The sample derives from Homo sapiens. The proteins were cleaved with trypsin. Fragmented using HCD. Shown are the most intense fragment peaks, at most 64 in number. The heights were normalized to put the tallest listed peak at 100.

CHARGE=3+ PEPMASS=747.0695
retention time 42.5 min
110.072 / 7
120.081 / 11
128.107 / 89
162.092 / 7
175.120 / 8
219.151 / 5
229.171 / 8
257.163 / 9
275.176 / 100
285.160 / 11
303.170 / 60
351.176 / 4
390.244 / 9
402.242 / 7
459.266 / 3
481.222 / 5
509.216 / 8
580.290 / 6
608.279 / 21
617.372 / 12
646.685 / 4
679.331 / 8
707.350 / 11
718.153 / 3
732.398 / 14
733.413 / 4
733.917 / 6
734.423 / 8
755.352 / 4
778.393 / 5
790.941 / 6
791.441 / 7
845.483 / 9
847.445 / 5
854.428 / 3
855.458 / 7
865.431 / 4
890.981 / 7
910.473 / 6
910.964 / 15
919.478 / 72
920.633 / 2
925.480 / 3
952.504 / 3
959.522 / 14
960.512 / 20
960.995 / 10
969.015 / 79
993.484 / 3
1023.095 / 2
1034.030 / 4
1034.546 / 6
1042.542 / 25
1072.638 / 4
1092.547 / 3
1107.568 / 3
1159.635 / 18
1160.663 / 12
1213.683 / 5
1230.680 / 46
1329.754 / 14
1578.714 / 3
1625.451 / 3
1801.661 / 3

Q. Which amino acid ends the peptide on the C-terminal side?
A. Arginine, i.e. R.

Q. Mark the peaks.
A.
a2 275.176
a1 128.107
y18 2+ 969.015
y17 2+ 919.478
b2 303.170
y11 1230.680
y19 2+ 1042.542
y18-NH3 2+ 960.512
y10 1159.635
y17-NH3 2+ 910.964
y12 1329.754
y6 732.398
y8 959.522
y5 617.372
F immonium 120.081
b2-H2O 285.160
y3 390.244
y7 845.483
y1 175.120
y13 2+ isotope 734.423
H immonium 110.072
y16 2+ 890.981
b3 402.242
y15 2+ 855.458
y14 2+ isotope 791.441
y17-H2O 2+ 910.473
y13 2+ 733.917
y14 2+ 790.941
y19-NH3 2+ 1034.030
internal-NHV 351.176
b4 459.266
b17 2+ 925.480

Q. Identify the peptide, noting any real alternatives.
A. [Acetyl]-LFVGAENHVASLNLDNISKR (confidence 0.99)

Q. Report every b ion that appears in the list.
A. b2, b3, b4 and b17.

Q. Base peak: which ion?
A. For m/z 275.176, the assignment is a2: the first 2 residues (LF), charge 1+, minus CO.